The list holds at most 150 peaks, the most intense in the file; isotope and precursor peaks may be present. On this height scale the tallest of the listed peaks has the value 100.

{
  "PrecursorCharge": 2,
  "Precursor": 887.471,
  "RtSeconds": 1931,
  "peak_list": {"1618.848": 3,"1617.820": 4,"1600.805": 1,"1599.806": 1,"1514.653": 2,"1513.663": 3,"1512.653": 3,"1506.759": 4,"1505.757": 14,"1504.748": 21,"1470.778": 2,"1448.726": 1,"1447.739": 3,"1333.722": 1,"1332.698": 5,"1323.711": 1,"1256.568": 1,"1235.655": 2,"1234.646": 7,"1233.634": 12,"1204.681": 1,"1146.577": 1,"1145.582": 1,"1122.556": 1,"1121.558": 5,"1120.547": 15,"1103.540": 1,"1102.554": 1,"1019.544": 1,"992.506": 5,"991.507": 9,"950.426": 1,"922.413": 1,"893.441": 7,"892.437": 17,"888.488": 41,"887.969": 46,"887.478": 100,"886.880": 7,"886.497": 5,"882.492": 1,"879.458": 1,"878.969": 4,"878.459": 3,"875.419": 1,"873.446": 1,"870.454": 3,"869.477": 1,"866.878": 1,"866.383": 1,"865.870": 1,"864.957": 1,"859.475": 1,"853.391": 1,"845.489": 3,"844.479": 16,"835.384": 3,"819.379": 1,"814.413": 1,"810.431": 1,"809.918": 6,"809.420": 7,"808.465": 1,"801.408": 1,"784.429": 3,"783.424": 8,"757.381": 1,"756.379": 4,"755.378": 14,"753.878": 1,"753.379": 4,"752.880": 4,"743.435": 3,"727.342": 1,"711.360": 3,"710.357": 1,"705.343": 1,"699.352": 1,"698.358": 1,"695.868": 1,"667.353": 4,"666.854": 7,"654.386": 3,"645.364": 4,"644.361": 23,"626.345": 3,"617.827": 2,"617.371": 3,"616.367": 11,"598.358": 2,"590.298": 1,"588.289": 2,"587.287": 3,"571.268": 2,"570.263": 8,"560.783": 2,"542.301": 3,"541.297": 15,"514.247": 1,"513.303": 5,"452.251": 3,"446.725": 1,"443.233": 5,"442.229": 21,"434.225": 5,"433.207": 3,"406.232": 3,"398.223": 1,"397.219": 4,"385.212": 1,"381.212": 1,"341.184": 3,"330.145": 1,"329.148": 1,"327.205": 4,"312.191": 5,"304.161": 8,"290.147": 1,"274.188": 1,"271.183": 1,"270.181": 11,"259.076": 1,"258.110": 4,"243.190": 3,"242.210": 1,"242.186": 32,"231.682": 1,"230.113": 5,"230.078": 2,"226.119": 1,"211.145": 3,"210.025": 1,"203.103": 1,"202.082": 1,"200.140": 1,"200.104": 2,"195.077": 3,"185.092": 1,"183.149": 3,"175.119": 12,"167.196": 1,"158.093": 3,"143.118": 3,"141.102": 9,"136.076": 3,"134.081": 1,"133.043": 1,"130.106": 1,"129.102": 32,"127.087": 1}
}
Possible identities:
1) (cam)-VLGDVIEVHGKHEER 0.90
Modifications: carbamidomethylation on the N-terminus
Explained intensity: 49%
Bonds covered: 14 of 14
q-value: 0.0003
Protein: Alpha-crystallin B chain (CRYAB, P02511)
Taxon: Homo sapiens
Order taken from the database: none
Fragment annotation:
242.186	a2
129.102	a1
442.229	b4
1504.748	y13
892.437	y7
541.297	b5
1120.547	y9
1505.757	y13 isotope
755.378	y6
175.119	y1
1233.634	y10
270.181	b2
991.507	y8
304.161	y2
783.424	b7
570.263	y4
666.854	y11++
1234.646	y10 isotope
809.420	y14++
893.441	y7 isotope
809.918	y14++ isotope
513.303	a5
992.506	y8 isotope
1121.558	y9 isotope
1332.698	y11
443.233	b4 isotope
1506.759	y13 2nd isotope
756.379	y6 isotope
1617.820	y14
753.379	y13++ isotope
752.880	y13++
667.353	y11++ isotope
327.205	b3
542.301	b5 isotope
654.386	b6
1447.739	y12
158.093	y1-NH3
878.459	p-H2O++
243.190	a2 isotope
433.207	y3
784.429	b7 isotope
571.268	y4 isotope
1470.778	b13
560.783	y9++
1235.655	y10 2nd isotope
757.381	y6 2nd isotope
1600.805	y14-NH3
1122.556	y9 2nd isotope
698.358	y5
882.492	b8
1019.544	b9
875.419	y7-NH3
446.725	y7++
1599.806	b14
1323.711	b12-H2O
271.183	b2 isotope
130.106	a1 isotope
753.878	y13++ 2nd isotope

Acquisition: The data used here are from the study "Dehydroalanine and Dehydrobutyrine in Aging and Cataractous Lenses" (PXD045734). Sample organism: Homo sapiens. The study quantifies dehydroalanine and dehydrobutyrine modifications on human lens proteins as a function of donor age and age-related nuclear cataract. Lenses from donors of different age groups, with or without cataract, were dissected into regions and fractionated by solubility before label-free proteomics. Recorded for this sample: material: lens fiber cells; extract: urea-insoluble fraction; lens region: outer nucleus. The digestion used trypsin. The measurements used Q Exactive as the mass spectrometer and HCD for fragmentation.